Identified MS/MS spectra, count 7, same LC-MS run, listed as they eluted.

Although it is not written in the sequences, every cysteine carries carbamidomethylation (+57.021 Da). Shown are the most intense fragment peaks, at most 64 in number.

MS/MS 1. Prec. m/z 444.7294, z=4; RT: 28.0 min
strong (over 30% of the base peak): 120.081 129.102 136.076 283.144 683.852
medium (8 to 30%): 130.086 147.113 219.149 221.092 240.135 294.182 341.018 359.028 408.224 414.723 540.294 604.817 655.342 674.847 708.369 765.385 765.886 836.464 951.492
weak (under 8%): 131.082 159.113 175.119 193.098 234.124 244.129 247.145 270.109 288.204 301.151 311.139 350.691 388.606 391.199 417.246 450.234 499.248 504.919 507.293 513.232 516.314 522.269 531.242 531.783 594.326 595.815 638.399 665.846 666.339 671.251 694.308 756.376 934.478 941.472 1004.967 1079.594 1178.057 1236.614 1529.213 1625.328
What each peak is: 120.081 [immonium F] | 129.102 [y(1)-H2O] | 130.086 [y(1)-NH3] | 136.076 [immonium Y] | 147.113 [y(1)] | 193.098 [int(YG-CO)] | 219.149 [a(2)] | 221.092 [int(YG)] | 244.129 [int(KD)] | 247.145 [b(2)] | 283.144 [int(FY-CO)] | 294.182 [y(2)] | 301.151 [int(NSV)] | 311.139 [int(FY)] | 391.199 [y(3)-NH3] | 408.224 [y(3)] | 507.293 [y(4)] | 531.783 [y(9)-NH3^2+] | 540.294 [y(9)^2+] | 594.326 [y(5)] | 595.815 [y(10)-H2O^2+] | 604.817 [y(10)^2+] | 655.342 [y(11)^2+] | 674.847 [y(12)-H2O^2+] | 683.852 [y(12)^2+] | 708.369 [y(6)] | 756.376 [y(13)-H2O^2+] | 765.385 [y(13)^2+] | 765.886 [y(13)^2+ isotope] | 836.464 [y(7)] | 951.492 [y(8)] | 1079.594 [y(9)]
Interpretation: VFYGTEKDKNSVNFK
Confidence: high
Cleavages seen: 13 of 14; Species: Homo sapiens

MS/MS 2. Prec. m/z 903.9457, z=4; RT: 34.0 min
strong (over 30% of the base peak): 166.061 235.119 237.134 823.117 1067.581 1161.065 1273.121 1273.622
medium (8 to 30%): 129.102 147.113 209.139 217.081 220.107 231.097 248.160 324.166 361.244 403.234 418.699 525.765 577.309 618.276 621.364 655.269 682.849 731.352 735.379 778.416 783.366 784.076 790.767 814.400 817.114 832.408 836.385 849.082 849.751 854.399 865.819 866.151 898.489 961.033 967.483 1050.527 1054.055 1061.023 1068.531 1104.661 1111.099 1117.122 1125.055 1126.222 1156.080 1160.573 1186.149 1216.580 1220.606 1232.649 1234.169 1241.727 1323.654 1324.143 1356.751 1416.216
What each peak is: 209.139 [a(2)] | 217.081 [y(2)-H2O] | 237.134 [b(2)] | 324.166 [b(3)] | 418.699 [b(8)-H2O^2+] | 525.765 [b(10)-H2O^2+] | 655.269 [b(6)] | 682.849 [b(13)^2+] | 783.366 [b(7)] | 836.385 [b(8)-H2O] | 849.082 [y(22)^3+] | 854.399 [b(8)] | 967.483 [b(9)] | 1050.527 [b(10)-H2O] | 1061.023 [y(18)^2+] | 1068.531 [b(10)] | 1125.055 [y(19)^2+] | 1126.222 [y(30)^3+] | 1160.573 [y(20)^2+] | 1161.065 [y(20)^2+ isotope] | 1273.121 [y(22)^2+] | 1273.622 [y(22)^2+ isotope] | 1323.654 [y(23)^2+]
Interpretation: VHSESDKAITPQAQEELQKQERESAKSELTES
Confidence: fairly high
Cleavages seen: 10 of 31; Species: Homo sapiens

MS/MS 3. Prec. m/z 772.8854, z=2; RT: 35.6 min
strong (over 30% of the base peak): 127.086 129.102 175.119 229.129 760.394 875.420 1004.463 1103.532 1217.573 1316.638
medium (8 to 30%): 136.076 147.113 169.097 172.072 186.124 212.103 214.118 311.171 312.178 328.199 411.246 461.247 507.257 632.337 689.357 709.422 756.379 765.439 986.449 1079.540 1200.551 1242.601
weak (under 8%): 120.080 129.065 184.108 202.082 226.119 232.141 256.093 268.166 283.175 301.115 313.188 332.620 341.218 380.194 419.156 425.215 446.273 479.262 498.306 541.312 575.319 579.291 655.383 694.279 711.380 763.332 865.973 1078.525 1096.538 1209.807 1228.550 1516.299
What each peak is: 129.065 [int(AG)] | 175.119 [y(1)] | 186.124 [int(VN-CO)] | 212.103 [b(2)-NH3] | 214.118 [int(VN)] | 229.129 [b(2)] | 232.141 [y(2)] | 301.115 [int(DAGG)] | 311.171 [b(3)-NH3] | 313.188 [int(VNV)] | 328.199 [b(3)] | 425.215 [b(4)-NH3] | 446.273 [y(4)] | 541.312 [b(5)] | 575.319 [y(5)] | 632.337 [y(6)] | 689.357 [y(7)] | 760.394 [y(8)] | 875.420 [y(9)] | 986.449 [y(10)-H2O] | 1004.463 [y(10)] | 1103.532 [y(11)] | 1200.551 [b(12)] | 1217.573 [y(12)] | 1316.638 [y(13)]
Interpretation: [Carbamyl]-GKVNVEDAGGETLGR
Confidence: high
Cleavages seen: 13 of 14

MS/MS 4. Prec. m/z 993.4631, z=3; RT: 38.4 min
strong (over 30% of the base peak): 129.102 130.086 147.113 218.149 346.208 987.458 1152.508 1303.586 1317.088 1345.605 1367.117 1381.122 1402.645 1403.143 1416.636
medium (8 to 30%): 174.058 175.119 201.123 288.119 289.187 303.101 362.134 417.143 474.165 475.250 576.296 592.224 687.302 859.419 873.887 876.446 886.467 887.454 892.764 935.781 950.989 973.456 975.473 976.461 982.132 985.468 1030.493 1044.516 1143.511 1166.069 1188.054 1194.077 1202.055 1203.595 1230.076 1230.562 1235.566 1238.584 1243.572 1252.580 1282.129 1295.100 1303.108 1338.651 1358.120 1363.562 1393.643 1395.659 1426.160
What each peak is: 129.102 [y(1)-H2O] | 130.086 [y(1)-NH3] | 147.113 [y(1)] | 174.058 [b(1)] | 201.123 [y(2)-NH3] | 218.149 [y(2)] | 288.119 [int(TEG)] | 289.187 [y(3)] | 303.101 [b(2)] | 346.208 [y(4)] | 417.143 [b(3)] | 474.165 [b(4)] | 475.250 [y(5)] | 576.296 [y(6)] | 886.467 [y(16)^2+] | 892.764 [y(25)^3+] | 935.781 [y(26)^3+] | 950.989 [y(17)^2+] | 987.458 [precursor-H2O^3+] | 1143.511 [b(20)-H2O^2+] | 1152.508 [b(20)^2+] | 1194.077 [y(22)-NH3^2+] | 1202.055 [b(21)^2+] | 1243.572 [b(22)-H2O^2+] | 1252.580 [b(22)^2+] | 1317.088 [b(23)^2+] | 1338.651 [y(25)^2+] | 1345.605 [b(24)^2+] | 1363.562 [b(12)] | 1381.122 [b(25)^2+] | 1416.636 [b(26)^2+]
Interpretation: [Acetyl]-MENGTGPYGEERPREVQETTVTEGAAK
Confidence: high
Cleavages seen: 14 of 26; Species: Homo sapiens

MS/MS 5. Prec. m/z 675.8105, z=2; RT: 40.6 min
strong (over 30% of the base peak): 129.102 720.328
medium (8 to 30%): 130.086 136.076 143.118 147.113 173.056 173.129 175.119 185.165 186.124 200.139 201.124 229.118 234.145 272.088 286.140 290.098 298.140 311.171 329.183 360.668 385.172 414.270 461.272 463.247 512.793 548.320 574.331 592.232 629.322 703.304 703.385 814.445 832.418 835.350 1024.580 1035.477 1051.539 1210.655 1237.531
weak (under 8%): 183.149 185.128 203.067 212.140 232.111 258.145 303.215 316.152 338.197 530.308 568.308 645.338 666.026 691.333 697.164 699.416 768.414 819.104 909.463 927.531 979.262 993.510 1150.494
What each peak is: 129.102 [y(1)-H2O] | 130.086 [y(1)-NH3] | 147.113 [y(1)] | 173.129 [a(2)] | 201.124 [b(2)] | 272.088 [int(SDS-H2O)] | 290.098 [int(SDS)] | 298.140 [b(3)-H2O] | 303.215 [y(2)] | 316.152 [b(3)] | 360.668 [y(5)^2+] | 385.172 [b(4)-H2O] | 463.247 [y(3)] | 703.304 [y(5)-NH3] | 720.328 [y(5)] | 835.350 [y(6)] | 1035.477 [y(8)] | 1150.494 [y(9)] | 1237.531 [y(10)]
Interpretation: ISDSLDPCCRK
Confidence: high
Cleavages seen: 8 of 10; Species: Homo sapiens

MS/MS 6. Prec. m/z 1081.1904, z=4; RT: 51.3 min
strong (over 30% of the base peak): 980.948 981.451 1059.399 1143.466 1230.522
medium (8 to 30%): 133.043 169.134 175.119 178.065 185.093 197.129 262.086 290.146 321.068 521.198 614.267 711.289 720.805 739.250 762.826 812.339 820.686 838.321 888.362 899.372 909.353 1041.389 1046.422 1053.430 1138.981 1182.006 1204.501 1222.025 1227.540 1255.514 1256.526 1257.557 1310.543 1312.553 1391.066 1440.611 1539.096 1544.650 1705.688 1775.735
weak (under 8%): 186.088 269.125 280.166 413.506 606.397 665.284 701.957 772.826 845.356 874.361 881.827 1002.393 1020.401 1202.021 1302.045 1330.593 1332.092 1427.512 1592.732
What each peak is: 133.043 [immonium C(cam)] | 169.134 [int(PV-CO)] | 175.119 [y(1)] | 185.093 [int(PS)] | 186.088 [int(GQ)] | 197.129 [int(PV)] | 262.086 [int(TC)] | 290.146 [y(2)] | 321.068 [int(CC)] | 521.198 [b(9)-H2O^2+] | 711.289 [b(6)] | 720.805 [b(13)^2+] | 739.250 [y(5)] | 762.826 [b(14)-NH3^2+] | 772.826 [y(12)^2+] | 812.339 [b(7)] | 820.686 [y(21)^3+] | 838.321 [y(6)] | 888.362 [y(14)^2+] | 899.372 [b(8)] | 909.353 [y(7)] | 1041.389 [b(9)-H2O] | 1046.422 [y(8)] | 1053.430 [y(17)^2+] | 1059.399 [b(9)] | 1143.466 [y(9)] | 1182.006 [y(20)^2+] | 1222.025 [y(21)-NH3^2+] | 1230.522 [y(21)^2+] | 1255.514 [b(11)] | 1256.526 [b(11) isotope] | 1302.045 [y(22)-NH3^2+] | 1310.543 [y(22)^2+] | 1312.553 [b(12)] | 1440.611 [b(13)] | 1544.650 [y(12)] | 1775.735 [y(14)]
Interpretation: IGCDQHTSCPVGQTCCPSLGGSWACCQLPHAVCCEDR isolated at M+1
Confidence: fairly high
Cleavages seen: 20 of 36; Species: Homo sapiens

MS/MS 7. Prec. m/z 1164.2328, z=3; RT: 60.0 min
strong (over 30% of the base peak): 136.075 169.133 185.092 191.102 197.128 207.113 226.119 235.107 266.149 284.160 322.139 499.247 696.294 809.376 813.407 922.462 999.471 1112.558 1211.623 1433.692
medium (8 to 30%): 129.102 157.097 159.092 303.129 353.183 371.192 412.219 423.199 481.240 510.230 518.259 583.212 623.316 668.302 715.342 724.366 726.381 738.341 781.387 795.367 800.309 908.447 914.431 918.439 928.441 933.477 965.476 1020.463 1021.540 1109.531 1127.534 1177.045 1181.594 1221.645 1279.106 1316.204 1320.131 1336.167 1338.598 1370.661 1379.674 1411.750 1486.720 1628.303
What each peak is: 136.075 [immonium Y] | 159.092 [immonium W] | 191.102 [y(2)] | 207.113 [a(2)] | 235.107 [b(2)] | 266.149 [int(SPV-H2O)] | 284.160 [int(SPV)] | 303.129 [int(SQS)] | 322.139 [b(3)] | 371.192 [int(SPVS)] | 412.219 [int(PVSQ)] | 423.199 [int(HGDI)] | 499.247 [int(PVSQS)] | 518.259 [b(5)] | 715.342 [b(7)-H2O] | 726.381 [y(7)] | 813.407 [y(8)] | 928.441 [y(9)] | 999.471 [y(10)] | 1112.558 [y(11)] | 1211.623 [y(12)] | 1370.661 [y(26)-NH3^2+] | 1411.750 [y(14)] | 1486.720 [y(28)^2+] | 1628.303 [y(31)^2+]
Interpretation: YASPVSQSPQTSSKQDSWNSLVLADSHGDIITA isolated at M+1
Confidence: fairly high
Cleavages seen: 11 of 32; Species: Homo sapiens

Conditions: Biological source: Homo sapiens. The sample: clinical group: histologically normal; time: fetal; material: ovary; extract: basic reversed-phase peptide fractionation; method: basic reversed-phase fractionation, LTQ Orbitrap Elite; fraction: 24. The fragmentation method was HCD.